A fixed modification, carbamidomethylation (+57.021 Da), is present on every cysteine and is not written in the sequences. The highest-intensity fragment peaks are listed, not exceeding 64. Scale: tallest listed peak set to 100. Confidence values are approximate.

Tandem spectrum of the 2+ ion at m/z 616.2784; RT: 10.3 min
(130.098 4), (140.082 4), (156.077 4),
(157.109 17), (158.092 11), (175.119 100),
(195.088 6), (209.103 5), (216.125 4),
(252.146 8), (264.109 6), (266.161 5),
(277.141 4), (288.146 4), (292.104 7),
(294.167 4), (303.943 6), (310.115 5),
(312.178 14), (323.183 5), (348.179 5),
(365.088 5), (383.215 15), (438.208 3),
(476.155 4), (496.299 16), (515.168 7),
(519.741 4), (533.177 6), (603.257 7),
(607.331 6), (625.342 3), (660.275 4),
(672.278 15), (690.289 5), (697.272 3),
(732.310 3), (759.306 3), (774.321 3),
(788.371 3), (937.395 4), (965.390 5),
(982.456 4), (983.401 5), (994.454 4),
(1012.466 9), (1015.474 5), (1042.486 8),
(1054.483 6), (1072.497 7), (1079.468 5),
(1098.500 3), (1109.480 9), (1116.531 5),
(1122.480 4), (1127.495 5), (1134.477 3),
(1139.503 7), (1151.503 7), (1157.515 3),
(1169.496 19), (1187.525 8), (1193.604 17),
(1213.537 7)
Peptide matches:
1. DTHKSEIAHR, carrying a calcium ion in place of two protons (+37.947 Da) at an undetermined site, probable, 90%
Precursor neutral mass: 1230.542 Da
Fragment annotation: 175.119 y1; 157.109 y1-H2O; 496.299 y4; 383.215 y3; 312.178 y2; 158.092 y1-NH3; 1116.531 y9; 1015.474 y8; 294.167 y2-H2O; 732.310 y6-H2O

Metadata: Sample: Equus caballus. Conditions of this sample: material: synovial fluid; health: osteochondrosis; extract: ProteoMiner low-abundance protein enrichment, on-bead tryptic digest. The proteins underwent trypsin digestion. The instrument in this experiment was Q Exactive.